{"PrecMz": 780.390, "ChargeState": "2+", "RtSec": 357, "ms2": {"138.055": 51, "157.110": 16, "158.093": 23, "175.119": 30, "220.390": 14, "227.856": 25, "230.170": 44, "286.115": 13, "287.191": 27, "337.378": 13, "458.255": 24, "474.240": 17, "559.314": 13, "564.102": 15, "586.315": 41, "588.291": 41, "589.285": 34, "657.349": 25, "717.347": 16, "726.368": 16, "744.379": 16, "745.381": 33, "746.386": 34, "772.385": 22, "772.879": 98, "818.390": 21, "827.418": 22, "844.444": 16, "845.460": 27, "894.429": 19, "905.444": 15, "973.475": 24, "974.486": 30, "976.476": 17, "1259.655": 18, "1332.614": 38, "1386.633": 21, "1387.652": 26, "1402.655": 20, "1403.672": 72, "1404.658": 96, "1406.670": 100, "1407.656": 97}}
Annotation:
* 175.119 = y1 +R
* 474.240 = y5
* 588.291 = y6 +N
* 287.191 = b1 +(tmt)-G
* 458.255 = b3 +GN
* 586.315 = b4 +Q
* 657.349 = b5 +A
* 744.379 = b6 +S
* 157.110 = y1-H2O
* 158.093 = y1-NH3
* 726.368 = b6-H2O
* 230.170 = tag ion
Call: (tmt)-GGNQASVENGNAGR [0.99]
Molecular formula: C58[13C]4H103N22[15N]O24
Intensity explained: 23%
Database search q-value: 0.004
From protein: Extracellular superoxide dismutase [Cu-Zn] (SOD3, P08294)
Precursor neutral mass: 1558.765 Da

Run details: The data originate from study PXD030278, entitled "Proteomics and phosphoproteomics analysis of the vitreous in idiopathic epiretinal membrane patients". Sample origin: Homo sapiens. Recorded for this sample: material: vitreous humor. Protease: trypsin. For these measurements the instrument was Orbitrap Exploris 480 and fragmentation was done by HCD.